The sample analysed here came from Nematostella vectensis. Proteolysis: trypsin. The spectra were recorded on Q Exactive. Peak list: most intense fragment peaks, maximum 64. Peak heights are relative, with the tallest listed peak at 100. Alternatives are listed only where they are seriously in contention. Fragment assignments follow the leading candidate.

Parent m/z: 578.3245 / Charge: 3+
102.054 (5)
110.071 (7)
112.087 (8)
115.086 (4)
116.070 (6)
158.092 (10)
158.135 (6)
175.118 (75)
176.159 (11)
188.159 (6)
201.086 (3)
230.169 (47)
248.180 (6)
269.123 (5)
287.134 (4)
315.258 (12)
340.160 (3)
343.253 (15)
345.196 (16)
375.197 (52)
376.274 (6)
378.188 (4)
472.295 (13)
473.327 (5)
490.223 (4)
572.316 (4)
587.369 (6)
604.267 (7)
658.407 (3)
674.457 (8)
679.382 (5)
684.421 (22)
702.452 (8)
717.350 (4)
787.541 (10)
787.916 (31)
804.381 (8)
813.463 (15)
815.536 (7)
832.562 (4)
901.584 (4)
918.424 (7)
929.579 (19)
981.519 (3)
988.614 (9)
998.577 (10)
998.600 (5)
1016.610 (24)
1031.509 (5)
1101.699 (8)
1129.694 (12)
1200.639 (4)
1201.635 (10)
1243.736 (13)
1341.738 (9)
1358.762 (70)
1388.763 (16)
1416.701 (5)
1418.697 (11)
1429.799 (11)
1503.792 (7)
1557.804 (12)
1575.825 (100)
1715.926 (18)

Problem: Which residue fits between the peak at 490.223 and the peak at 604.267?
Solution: It works out to 114.044, which fits asparagine (N) (residue mass 114.043).

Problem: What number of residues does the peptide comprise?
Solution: Residue count: 11.

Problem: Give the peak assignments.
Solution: 175.118 y1, 375.197 y3, 490.223 y4, 604.267 y5, 717.350 y6, 804.381 y7, 918.424 y8, 1031.509 y9, 1388.763 y10, 345.196 b1, 702.452 b2, 815.536 b3, 929.579 b4, 1016.610 b5, 1129.694 b6, 1243.736 b7, 1358.762 b8, 1429.799 b9, 158.092 y1-NH3, 287.134 y2-NH3, 998.600 b5-H2O, 1341.738 b8-NH3, 674.457 a2, 787.541 a3, 901.584 a4, 988.614 a5, 1101.699 a6, 572.316 prec-H2O+++, 201.086 internal AE, 102.054 E immonium, 112.087 R-NH3 immonium, 230.169 cleaved tag

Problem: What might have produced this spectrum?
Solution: [TMT6plex]-DK[TMT6plex]LNSLNDAER - very strong, 99%